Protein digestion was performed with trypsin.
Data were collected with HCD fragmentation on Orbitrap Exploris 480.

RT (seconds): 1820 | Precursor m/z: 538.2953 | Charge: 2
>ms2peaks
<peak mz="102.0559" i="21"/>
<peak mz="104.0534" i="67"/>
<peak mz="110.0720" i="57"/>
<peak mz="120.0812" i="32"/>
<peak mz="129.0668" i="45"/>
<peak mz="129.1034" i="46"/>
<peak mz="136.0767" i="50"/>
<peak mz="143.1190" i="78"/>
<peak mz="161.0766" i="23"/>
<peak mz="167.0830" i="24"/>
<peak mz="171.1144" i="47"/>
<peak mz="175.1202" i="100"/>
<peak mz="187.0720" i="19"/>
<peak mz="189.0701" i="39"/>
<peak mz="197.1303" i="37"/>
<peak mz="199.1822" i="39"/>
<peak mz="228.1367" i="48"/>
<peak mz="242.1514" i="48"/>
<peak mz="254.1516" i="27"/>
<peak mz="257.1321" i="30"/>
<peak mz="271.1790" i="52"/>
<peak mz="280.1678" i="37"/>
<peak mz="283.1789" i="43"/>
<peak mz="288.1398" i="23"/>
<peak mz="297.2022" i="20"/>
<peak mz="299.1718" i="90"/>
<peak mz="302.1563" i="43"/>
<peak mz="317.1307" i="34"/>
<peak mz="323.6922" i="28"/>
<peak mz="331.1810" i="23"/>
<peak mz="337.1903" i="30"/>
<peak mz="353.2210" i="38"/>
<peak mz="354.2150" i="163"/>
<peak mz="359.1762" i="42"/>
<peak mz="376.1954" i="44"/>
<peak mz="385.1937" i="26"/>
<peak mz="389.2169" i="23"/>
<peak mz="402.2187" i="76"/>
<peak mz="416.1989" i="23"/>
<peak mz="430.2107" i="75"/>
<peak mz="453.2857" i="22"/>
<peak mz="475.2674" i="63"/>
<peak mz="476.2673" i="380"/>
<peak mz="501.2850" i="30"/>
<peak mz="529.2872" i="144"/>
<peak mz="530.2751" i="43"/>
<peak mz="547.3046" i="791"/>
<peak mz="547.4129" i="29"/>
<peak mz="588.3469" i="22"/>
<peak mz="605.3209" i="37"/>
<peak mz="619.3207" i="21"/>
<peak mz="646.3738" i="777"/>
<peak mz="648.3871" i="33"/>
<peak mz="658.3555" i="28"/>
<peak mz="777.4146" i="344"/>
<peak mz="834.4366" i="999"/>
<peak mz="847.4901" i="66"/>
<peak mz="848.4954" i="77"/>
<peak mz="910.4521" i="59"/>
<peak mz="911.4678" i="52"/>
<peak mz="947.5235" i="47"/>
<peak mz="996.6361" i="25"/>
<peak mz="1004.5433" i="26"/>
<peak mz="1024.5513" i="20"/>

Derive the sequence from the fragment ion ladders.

Charge 2+ and m/z 538.2953 put the neutral mass of the precursor at 1074.576 Da.

The y ions, taken from the C-terminus, build up from water plus a proton (19.018):
y1 175.1202: +156.1024 = R
y? 476.2673: +301.1471 = residues not identified by this step
y? 547.3046: +71.0373 = A
y? 646.3738: +99.0692 = V
y? 777.4146: +131.0408 = M
y? 834.4366: +57.0220 = G
y? 947.5235: +113.0869 = L/I
y? 1004.5433: +57.0198 = G
Beyond the last y ion, up to the whole peptide (MH+): 71.04 = A

b series from the N-terminal end, starting value H+ (1.007):
b? 129.0668: +128.0595 = a gap that fits Q, or A + G (order open)
b? 242.1514: +113.0846 = L/I
b? 299.1718: +57.0204 = G
b? 430.2107: +131.0389 = M
b? 529.2872: +99.0765 = V

These singly charged ions give only part of the sequence: AGLGMVA[gap 301.1471]R. Any L could be I.

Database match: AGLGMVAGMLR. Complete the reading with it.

- GML: calculated 301.146, observed 301.1471
Calculated mass 1074.568 Da; observed 1074.576 Da.

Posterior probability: 99%
Assignments: 834.4366 y8, 547.3046 y5, 646.3738 y6, 476.2673 y4, 777.4146 y7, 529.2872 b6, 175.1202 y1, 299.1718 b4, 143.1190 internal GL-CO, 402.2187 y3-NH3, 430.2107 b5, 104.0534 imm M, 271.1790 y2-NH3, 242.1514 b3, 228.1367 internal GLG, 171.1144 internal GL, 947.5235 y9, 129.0668 b2, 302.1563 internal LGM, 530.2751 y5-NH3, 359.1762 internal GLGM, 189.0701 internal GM, 501.2850 a6, 323.6922 y6++, 1004.5433 y10, 288.1398 internal GMV, 161.0766 internal GM-CO, 389.2169 y7++